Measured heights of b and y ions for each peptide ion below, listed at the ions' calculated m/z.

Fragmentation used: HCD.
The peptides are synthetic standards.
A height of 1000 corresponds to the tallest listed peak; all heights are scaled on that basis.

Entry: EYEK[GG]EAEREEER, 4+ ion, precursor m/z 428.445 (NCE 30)
> m/z 175.119, Int. 110 = y1
> m/z 293.113, Int. 20 = b2
> m/z 304.162, Int. 170 = y2
> m/z 359.678, Int. 140 = y5^2
> m/z 424.199, Int. 330 = y6^2
> m/z 430.541, Int. 40 = y9^3
> m/z 433.204, Int. 40 = y3
> m/z 459.717, Int. 1000 = y7^2
> m/z 524.239, Int. 930 = y8^2
> m/z 527.909, Int. 10 = y11^3
> m/z 562.247, Int. 50 = y4
> m/z 645.308, Int. 30 = y9^2
> m/z 709.829, Int. 30 = y10^2

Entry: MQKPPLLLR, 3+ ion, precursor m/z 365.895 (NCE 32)
> m/z 175.119, Int. 660 = y1
> m/z 243.131, Int. 50 = b4^2
> m/z 260.106, Int. 90 = b2
> m/z 288.203, Int. 400 = y2
> m/z 291.657, Int. 20 = b5^2
> m/z 306.216, Int. 220 = y5^2
> m/z 354.742, Int. 590 = y6^2
> m/z 388.201, Int. 20 = b3
> m/z 401.287, Int. 810 = y3
> m/z 418.789, Int. 20 = y7^2
> m/z 485.254, Int. 110 = b4
> m/z 514.371, Int. 290 = y4
> m/z 611.424, Int. 750 = y5
> m/z 708.477, Int. 1000 = y6

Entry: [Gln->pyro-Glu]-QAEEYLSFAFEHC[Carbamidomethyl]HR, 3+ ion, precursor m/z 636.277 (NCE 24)
> m/z 175.119, Int. 20 = y1
> m/z 183.076, Int. 100 = b2
> m/z 312.119, Int. 190 = b3
> m/z 441.162, Int. 300 = b4
> m/z 443.193, Int. 50 = y6^2
> m/z 472.209, Int. 20 = y3
> m/z 478.711, Int. 100 = y7^2
> m/z 552.246, Int. 180 = y8^2
> m/z 595.762, Int. 890 = y9^2
> m/z 604.225, Int. 150 = b5
> m/z 609.267, Int. 30 = y4
> m/z 652.304, Int. 1000 = y10^2
> m/z 717.309, Int. 30 = b6
> m/z 733.835, Int. 750 = y11^2
> m/z 738.310, Int. 20 = y5
> m/z 798.357, Int. 250 = y12^2
> m/z 804.341, Int. 10 = b7
> m/z 862.878, Int. 30 = y13^2
> m/z 885.378, Int. 20 = y6
> m/z 956.416, Int. 10 = y7